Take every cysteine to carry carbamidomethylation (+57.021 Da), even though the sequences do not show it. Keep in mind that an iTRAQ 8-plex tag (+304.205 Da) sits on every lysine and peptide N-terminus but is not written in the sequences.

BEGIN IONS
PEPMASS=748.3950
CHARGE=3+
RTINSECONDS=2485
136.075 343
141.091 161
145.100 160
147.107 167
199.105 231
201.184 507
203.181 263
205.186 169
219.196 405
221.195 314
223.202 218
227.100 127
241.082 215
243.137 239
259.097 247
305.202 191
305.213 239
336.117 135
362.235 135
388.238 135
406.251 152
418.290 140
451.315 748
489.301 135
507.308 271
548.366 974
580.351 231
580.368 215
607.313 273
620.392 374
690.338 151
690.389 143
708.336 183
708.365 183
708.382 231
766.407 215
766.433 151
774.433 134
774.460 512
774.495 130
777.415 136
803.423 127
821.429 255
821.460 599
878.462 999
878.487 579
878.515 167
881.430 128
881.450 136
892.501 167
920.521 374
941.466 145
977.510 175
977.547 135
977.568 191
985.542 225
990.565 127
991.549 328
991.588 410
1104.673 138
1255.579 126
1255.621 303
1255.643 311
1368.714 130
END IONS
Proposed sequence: TTLEELLEEDGEEK
Posterior probability: 99%
Elemental formula: C82[13C]14H159N21[15N]2O37; Precursor mass error: -2.0 ppm; Intensity explained: 19%; Bond coverage: 8 of 13; Protein: Titin (TTN, A0ABI8A553); Neutral mass: 2242.163 Da; Order not shown by the fragments: T1-T2, L7-E9, G11-E12
Peak annotations: 305.213 cleaved tag, 451.315 y1, 489.301 b2-H2O, 507.308 b2, 580.368 y2, 620.392 b3, 766.433 y4, 878.487 b5, 881.450 y5, 991.549 b6

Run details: Species sampled: Felis catus. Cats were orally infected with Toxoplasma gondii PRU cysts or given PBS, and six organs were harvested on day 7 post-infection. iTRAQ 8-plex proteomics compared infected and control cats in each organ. Sample details: time: 7 days post-infection. The proteins had been digested by trypsin. Run on TripleTOF 5600.